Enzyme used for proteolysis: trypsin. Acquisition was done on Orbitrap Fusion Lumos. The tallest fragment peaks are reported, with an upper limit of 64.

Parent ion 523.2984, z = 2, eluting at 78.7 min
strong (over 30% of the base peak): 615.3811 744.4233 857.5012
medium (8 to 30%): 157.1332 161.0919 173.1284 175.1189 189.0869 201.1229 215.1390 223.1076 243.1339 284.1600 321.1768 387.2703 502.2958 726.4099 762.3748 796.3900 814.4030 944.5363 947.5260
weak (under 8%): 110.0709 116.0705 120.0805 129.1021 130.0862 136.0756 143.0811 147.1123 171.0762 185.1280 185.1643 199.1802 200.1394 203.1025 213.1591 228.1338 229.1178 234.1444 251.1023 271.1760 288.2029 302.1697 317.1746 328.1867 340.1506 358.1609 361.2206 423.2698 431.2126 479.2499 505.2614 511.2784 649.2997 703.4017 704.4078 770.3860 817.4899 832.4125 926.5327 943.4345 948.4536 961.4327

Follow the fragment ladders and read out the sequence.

For precursor m/z 523.2984 and charge 2+: neutral mass 1044.582 Da.

y series from the C-terminal end, starting value H2O + H+ (19.018):
y1 175.1189: +156.1011 = R
y2 288.2029: +113.0840 = L/I
y3 387.2703: +99.0674 = V
y4 502.2958: +115.0255 = D
y5 615.3811: +113.0853 = L/I
y6 744.4233: +129.0422 = E
y7 857.5012: +113.0779 = L/I
y8 944.5363: +87.0351 = S
Between the last y ion and the whole peptide (MH+): 101.05 = T

With a proton (1.007) as the starting point, the b ladder from the N-terminus reads:
b2 189.0869: +188.0796 = a gap consistent with G + M, or S + T
b3 302.1697: +113.0828 = L/I
b4 431.2126: +129.0429 = E

For the matched peptide, TSLELDVLR, the calculated mass is 1044.582 Da. Telling L from I takes more than these masses.

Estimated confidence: very strong, 99%
Assignments: {"161.09": "a2", "171.08": "b2-H2O", "173.13": "internal SL-CO", "175.12": "y1", "185.16": "internal VL-CO", "189.09": "b2", "201.12": "internal SL", "213.16": "internal VL", "215.14": "internal LE-CO", "229.12": "internal LD", "243.13": "internal LE", "271.18": "y2-NH3", "284.16": "b3-H2O", "288.20": "y2", "302.17": "b3", "328.19": "internal LDV", "340.15": "internal ELD-H2O", "358.16": "internal ELD", "387.27": "y3", "431.21": "b4", "502.30": "y4", "615.38": "y5", "726.41": "y6-H2O", "744.42": "y6", "857.50": "y7", "926.53": "y8-H2O", "944.54": "y8"}